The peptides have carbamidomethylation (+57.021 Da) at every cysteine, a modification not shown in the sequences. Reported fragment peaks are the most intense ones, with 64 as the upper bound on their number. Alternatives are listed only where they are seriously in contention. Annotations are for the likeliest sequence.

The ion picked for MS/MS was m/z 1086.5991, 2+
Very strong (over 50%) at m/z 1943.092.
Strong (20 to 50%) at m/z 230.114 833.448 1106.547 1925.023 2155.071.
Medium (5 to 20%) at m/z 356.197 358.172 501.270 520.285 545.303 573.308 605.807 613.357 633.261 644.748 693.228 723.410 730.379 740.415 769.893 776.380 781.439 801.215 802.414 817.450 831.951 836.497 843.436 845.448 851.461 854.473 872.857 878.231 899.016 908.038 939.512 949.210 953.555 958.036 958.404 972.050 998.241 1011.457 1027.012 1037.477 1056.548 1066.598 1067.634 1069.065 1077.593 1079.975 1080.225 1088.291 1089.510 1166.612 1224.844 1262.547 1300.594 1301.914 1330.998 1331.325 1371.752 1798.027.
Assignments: 230.114 (y2), 358.172 (y3), 723.410 (b6-NH3), 730.379 (y7), 851.461 (b16²⁺), 854.473 (b7), 899.016 (b17-H2O²⁺), 953.555 (b8), 972.050 (b18²⁺), 1077.593 (parent-H2O²⁺), 1089.510 (y11-NH3), 1106.547 (y11), 1371.752 (b12), 1925.023 (b18-H2O), 1943.092 (b18)
Peptide call: KLEQQLNVITGFAGTTLQPN
Match confidence: favoured

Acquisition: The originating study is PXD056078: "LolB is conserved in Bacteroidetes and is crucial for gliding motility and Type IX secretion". The analysed material came from Flavobacterium johnsoniae. The protein sample was treated with trypsin for digestion. Instrument of acquisition: timsTOF Pro.